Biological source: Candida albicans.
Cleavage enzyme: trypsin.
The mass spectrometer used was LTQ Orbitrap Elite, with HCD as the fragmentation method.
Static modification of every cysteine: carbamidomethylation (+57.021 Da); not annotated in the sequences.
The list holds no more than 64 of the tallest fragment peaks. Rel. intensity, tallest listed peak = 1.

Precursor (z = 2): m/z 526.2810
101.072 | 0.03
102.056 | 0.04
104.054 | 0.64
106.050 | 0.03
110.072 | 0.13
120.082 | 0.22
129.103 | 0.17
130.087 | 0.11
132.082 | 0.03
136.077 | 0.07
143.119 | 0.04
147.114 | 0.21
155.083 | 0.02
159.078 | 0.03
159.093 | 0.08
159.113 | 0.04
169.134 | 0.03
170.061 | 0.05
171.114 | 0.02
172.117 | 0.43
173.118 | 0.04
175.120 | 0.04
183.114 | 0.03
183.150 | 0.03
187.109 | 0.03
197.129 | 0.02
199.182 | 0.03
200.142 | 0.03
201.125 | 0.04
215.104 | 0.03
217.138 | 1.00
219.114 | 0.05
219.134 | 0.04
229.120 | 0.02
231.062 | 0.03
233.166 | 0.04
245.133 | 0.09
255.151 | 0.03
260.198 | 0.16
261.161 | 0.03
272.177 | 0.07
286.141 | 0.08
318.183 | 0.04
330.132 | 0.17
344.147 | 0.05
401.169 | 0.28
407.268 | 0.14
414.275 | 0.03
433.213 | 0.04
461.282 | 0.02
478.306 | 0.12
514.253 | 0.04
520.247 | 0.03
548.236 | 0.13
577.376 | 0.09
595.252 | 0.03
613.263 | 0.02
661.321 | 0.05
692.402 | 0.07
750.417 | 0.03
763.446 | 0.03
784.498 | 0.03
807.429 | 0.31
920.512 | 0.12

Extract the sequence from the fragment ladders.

Precursor record: m/z 526.2810 | charge 2+ | neutral mass 1050.547 Da.

Reading the y ions from the C-terminus, with water plus a proton (19.018) as the start:
y1 147.114: +128.096 = K
y2 260.198: +113.084 = L/I
y3 407.268: +147.070 = F
y4 478.306: +71.038 = A
y5 577.376: +99.070 = V
y6 692.402: +115.026 = D
y7 807.429: +115.027 = D
y8 920.512: +113.083 = L/I
Mass difference, last y ion to MH+: 131.04 = M

It matches MLDDVAFIK, which is 1050.542 Da by calculation. Telling L from I takes more than these masses.

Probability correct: 0.99
Ion assignments: 104.054 (Imm-M) | 120.082 (Imm-F) | 129.103 (y1-H2O) | 130.087 (y1-NH3) | 143.119 (VA-CO internal) | 147.114 (y1) | 171.114 (VA internal) | 187.109 (DV-CO internal) | 201.125 (LD-CO internal) | 215.104 (DV internal) | 217.138 (a2) | 219.114 (AF internal) | 229.120 (LD internal) | 231.062 (DD internal) | 233.166 (FI-CO internal) | 245.133 (b2) | 260.198 (y2) | 261.161 (FI internal) | 286.141 (DVA internal) | 318.183 (VAF internal) | 330.132 (DDV internal) | 344.147 (LDD internal) | 401.169 (DDVA internal) | 407.268 (y3) | 433.213 (DVAF internal) | 461.282 (y4-NH3) | 478.306 (y4) | 577.376 (y5) | 692.402 (y6) | 807.429 (y7) | 920.512 (y8)